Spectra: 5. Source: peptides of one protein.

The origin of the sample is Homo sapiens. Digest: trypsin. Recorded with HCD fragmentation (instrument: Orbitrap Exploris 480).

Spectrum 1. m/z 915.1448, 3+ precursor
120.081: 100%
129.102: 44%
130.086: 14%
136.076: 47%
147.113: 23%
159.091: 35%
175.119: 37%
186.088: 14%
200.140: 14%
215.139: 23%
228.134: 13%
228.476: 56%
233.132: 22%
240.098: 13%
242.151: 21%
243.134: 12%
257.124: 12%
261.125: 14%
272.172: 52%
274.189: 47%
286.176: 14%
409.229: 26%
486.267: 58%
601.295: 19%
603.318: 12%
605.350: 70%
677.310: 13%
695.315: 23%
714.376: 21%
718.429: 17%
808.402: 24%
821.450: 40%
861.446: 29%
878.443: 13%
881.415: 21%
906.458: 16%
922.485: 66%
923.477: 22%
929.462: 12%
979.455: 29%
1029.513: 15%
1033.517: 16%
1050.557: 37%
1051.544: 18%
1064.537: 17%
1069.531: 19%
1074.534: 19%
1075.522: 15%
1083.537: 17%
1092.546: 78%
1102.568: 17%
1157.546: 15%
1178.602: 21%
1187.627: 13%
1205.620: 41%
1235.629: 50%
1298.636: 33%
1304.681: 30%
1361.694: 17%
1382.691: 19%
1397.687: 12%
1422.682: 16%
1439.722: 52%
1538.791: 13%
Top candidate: ELWHEINGLLVGFGQQTCLPVHPR (0.99)
Annotated peaks:
* 175.12 = y1+
* 272.17 = y2+
* 409.23 = y3+
* 605.35 = y5+
* 718.43 = y6+
* 821.45 = y7+
* 922.49 = y8+
* 1050.56 = y9+
* 1178.60 = y10+
* 1235.63 = y11+
* 1382.69 = y12+
* 1439.72 = y13+
* 1538.79 = y14+
* 243.13 = b2+
* 695.32 = b5+
* 808.40 = b6+
* 979.46 = b8+
* 1092.55 = b9+
* 1205.62 = b10+
* 603.32 = b10++
* 1304.68 = b11+
* 1033.52 = y9-NH3+
* 1422.68 = y13-NH3+
* 677.31 = b5-H2O+
* 1074.53 = b9-H2O+
* 1075.52 = b9-NH3+
* 1187.63 = b10-H2O+
* 215.14 = a2+
* 186.09 = internal GQ
* 200.14 = internal IN-CO
* 228.13 = internal IN
* 257.12 = internal QQ
* 120.08 = imm. F
* 159.09 = imm. W

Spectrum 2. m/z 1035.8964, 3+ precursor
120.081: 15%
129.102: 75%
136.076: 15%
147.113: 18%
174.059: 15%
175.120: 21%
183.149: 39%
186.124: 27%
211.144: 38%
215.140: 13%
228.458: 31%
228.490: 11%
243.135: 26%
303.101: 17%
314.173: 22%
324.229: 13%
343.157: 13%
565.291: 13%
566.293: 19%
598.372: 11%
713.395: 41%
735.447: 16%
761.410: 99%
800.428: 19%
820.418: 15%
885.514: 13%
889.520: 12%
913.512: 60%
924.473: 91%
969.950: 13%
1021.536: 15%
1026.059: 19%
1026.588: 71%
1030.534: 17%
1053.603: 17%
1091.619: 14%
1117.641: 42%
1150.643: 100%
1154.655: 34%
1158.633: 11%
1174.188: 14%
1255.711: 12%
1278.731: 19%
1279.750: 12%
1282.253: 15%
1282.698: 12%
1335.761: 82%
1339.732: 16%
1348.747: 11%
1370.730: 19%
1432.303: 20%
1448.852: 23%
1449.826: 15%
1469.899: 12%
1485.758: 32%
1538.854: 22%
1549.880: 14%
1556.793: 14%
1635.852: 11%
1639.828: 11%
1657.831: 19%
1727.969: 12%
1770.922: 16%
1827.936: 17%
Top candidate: ARGLTVDSILQTDDATLGKLIYPVGFWR (0.99)
Annotated peaks:
* 175.12 = y1+
* 565.29 = y4+
* 761.41 = y6+
* 924.47 = y7+
* 1150.64 = y9+
* 1278.73 = y10+
* 1335.76 = y11+
* 1448.85 = y12+
* 1549.88 = y13+
* 598.37 = b6+
* 713.40 = b7+
* 800.43 = b8+
* 913.51 = b9+
* 1026.59 = b10+
* 1154.66 = b11+
* 1255.71 = b12+
* 1370.73 = b13+
* 1485.76 = b14+
* 1556.79 = b15+
* 1657.83 = b16+
* 1770.92 = b17+
* 1827.94 = b18+
* 1091.62 = b21++
* 1639.83 = b16-H2O+
* 820.42 = b16-H2O++
* 1026.06 = b20-H2O++
* 885.51 = a9+
* 186.12 = internal GK
* 215.14 = internal LT
* 120.08 = imm. F
* 136.08 = imm. Y

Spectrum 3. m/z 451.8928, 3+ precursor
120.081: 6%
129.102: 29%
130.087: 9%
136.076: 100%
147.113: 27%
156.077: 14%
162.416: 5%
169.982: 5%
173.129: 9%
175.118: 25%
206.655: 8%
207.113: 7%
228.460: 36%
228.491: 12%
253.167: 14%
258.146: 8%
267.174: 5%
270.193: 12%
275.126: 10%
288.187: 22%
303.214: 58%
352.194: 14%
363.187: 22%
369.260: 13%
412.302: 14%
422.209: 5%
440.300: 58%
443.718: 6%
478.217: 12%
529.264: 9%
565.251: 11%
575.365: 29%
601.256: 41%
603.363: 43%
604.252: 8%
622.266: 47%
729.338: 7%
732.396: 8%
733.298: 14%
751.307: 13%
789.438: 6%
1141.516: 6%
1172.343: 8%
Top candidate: LRVAYEGSDSEK (0.99)
Annotated peaks:
* 147.11 = y1+
* 363.19 = y3+
* 478.22 = y4+
* 565.25 = y5+
* 622.27 = y6+
* 751.31 = y7+
* 270.19 = b2+
* 369.26 = b3+
* 440.30 = b4+
* 603.36 = b5+
* 732.40 = b6+
* 789.44 = b7+
* 129.10 = y1-H2O+
* 130.09 = y1-NH3+
* 258.15 = y2-H2O+
* 604.25 = y6-H2O+
* 733.30 = y7-H2O+
* 253.17 = b2-NH3+
* 412.30 = a4+
* 575.37 = a5+
* 136.08 = imm. Y

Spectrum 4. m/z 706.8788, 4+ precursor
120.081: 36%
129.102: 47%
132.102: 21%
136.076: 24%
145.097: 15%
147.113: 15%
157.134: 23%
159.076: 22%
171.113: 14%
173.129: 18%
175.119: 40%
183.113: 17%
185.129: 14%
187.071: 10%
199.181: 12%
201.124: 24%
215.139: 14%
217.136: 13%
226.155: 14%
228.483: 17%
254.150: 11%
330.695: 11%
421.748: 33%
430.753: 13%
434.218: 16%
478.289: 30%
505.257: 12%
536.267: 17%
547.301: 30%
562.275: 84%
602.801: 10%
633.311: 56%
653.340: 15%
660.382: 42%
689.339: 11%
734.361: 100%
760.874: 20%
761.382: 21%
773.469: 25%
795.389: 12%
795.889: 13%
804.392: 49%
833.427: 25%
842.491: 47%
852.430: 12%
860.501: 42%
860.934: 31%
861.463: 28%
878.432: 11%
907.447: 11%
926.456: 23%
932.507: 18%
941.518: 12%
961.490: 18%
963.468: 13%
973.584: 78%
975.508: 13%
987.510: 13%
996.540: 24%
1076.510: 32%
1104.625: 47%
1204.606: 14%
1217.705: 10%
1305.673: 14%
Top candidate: RYQVLLSLMLSSQTKDQVTAGAMQR (0.99)
Annotated peaks:
* 175.12 = y1+
* 434.22 = y3+
* 505.26 = y4+
* 562.28 = y5+
* 633.31 = y6+
* 734.36 = y7+
* 833.43 = y8+
* 961.49 = y9+
* 1076.51 = y10+
* 1204.61 = y11+
* 602.80 = y11++
* 1305.67 = y12+
* 653.34 = y12++
* 760.87 = y14++
* 804.39 = y15++
* 860.93 = y16++
* 926.46 = y17++
* 547.30 = b4+
* 660.38 = b5+
* 330.70 = b5++
* 773.47 = b6+
* 860.50 = b7+
* 430.75 = b7++
* 973.58 = b8+
* 1104.63 = b9+
* 1217.71 = b10+
* 932.51 = b16++
* 996.54 = b17++
* 795.39 = y15-H2O++
* 795.89 = y15-NH3++
* 852.43 = y16-NH3++
* 842.49 = b7-H2O+
* 421.75 = b7-H2O++
* 478.29 = b8-H2O++
* 987.51 = b17-H2O++
* 173.13 = internal LS-CO
* 183.11 = internal LS-H2O
* 201.12 = internal LS
* 136.08 = imm. Y
* 761.38 = y14++ M+1

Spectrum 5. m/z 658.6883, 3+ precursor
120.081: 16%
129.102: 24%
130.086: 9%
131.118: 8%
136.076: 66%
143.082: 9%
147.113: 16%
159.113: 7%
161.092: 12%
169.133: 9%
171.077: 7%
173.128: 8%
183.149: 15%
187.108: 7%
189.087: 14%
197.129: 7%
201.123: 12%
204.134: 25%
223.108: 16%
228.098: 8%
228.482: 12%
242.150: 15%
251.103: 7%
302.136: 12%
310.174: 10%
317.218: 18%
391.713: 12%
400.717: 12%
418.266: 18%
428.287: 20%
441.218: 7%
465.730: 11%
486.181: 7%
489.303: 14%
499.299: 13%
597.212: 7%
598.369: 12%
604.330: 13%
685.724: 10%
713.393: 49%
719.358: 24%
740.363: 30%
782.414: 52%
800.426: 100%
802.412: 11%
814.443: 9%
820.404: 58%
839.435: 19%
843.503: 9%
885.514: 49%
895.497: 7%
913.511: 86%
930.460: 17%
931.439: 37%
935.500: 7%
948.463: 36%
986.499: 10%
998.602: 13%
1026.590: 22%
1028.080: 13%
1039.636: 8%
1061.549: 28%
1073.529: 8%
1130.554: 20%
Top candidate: ARGLTVDSILQTDDATLGK (0.99)
Annotated peaks:
* 147.11 = y1+
* 204.13 = y2+
* 317.22 = y3+
* 159.11 = y3++
* 418.27 = y4+
* 489.30 = y5+
* 604.33 = y6+
* 719.36 = y7+
* 820.40 = y8+
* 948.46 = y9+
* 1061.55 = y10+
* 499.30 = b5+
* 598.37 = b6+
* 713.39 = b7+
* 800.43 = b8+
* 400.72 = b8++
* 913.51 = b9+
* 1026.59 = b10+
* 129.10 = y1-H2O+
* 130.09 = y1-NH3+
* 187.11 = y2-NH3+
* 201.12 = y4-NH3++
* 930.46 = y9-H2O+
* 931.44 = y9-NH3+
* 465.73 = y9-H2O++
* 782.41 = b8-H2O+
* 391.71 = b8-H2O++
* 895.50 = b9-H2O+
* 885.51 = a9+
* 998.60 = a10+
* 242.15 = internal LQ
* 302.14 = internal VDS

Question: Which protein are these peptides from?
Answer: Endonuclease III-like protein 1 (NTHL1, P78549).

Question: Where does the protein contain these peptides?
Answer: LRVAYEGSDSEK (56-67), RYQVLLSLMLSSQTKDQVTAGAMQR (121-145), ARGLTVDSILQTDDATLGK (148-166), ARGLTVDSILQTDDATLGKLIYPVGFWR (148-175), ELWHEINGLLVGFGQQTCLPVHPR (265-288).

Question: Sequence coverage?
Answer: Covered: 89 of 304 residues = 29%.